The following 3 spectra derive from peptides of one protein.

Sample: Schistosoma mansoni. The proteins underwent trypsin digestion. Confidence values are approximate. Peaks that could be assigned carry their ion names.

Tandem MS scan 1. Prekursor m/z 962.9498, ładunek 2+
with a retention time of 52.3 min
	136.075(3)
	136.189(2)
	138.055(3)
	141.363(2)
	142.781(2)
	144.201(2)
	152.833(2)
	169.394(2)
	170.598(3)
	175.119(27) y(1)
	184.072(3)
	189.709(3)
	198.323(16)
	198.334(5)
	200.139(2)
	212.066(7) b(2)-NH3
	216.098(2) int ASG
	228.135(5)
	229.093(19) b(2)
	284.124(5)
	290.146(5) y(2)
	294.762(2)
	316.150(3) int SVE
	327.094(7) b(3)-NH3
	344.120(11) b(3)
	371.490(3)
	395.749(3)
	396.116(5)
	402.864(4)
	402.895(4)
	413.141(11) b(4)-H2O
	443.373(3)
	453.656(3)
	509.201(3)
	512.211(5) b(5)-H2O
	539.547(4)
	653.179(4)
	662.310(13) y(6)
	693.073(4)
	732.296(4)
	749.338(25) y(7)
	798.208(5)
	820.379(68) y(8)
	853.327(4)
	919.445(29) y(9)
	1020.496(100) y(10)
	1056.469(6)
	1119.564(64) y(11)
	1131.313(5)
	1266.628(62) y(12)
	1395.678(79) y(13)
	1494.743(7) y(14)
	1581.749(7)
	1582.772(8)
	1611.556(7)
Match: NNDSVEFVTVASGSVEDR (almost certain)

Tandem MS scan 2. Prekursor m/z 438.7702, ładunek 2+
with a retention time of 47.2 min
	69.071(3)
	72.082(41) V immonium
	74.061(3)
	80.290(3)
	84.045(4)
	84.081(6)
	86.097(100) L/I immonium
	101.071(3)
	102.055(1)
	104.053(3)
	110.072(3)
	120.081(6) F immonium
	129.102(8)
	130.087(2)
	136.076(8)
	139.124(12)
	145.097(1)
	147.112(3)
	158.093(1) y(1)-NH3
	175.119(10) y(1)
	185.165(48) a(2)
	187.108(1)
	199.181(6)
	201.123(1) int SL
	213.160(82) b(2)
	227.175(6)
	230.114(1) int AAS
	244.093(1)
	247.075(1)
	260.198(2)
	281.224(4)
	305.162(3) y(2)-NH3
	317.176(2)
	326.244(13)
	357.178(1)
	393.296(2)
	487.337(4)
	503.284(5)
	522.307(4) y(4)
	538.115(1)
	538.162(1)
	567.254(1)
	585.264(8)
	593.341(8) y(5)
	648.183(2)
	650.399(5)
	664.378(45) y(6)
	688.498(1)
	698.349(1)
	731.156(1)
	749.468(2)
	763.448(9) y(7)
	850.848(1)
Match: IVAASLFR (almost certain)

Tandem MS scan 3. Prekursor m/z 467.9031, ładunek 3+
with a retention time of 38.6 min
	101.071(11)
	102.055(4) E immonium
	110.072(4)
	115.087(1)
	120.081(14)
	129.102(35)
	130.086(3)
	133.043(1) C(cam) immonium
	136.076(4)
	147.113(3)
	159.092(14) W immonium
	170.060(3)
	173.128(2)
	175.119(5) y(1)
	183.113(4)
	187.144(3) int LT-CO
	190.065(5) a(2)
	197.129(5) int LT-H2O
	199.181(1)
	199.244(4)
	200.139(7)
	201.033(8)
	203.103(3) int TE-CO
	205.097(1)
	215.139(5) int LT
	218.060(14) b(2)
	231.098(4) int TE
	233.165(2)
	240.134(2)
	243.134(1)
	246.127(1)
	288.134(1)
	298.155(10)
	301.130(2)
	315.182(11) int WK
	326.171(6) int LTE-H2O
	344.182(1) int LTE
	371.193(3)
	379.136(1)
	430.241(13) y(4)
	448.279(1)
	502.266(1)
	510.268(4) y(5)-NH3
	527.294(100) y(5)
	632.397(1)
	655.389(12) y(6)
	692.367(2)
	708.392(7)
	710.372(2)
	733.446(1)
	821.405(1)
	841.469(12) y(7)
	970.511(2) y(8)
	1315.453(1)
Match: GC[Carbamidomethyl]LTEWKPPTGR (almost certain)

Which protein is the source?
DNA damage-binding protein 1 (A0A3Q0KTB3).

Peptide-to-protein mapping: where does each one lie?
IVAASLFR (61-68), NNDSVEFVTVASGSVEDR (94-111), GCLTEWKPPTGR (529-540).

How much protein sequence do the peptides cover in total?
38 of 1338 residues covered (3%).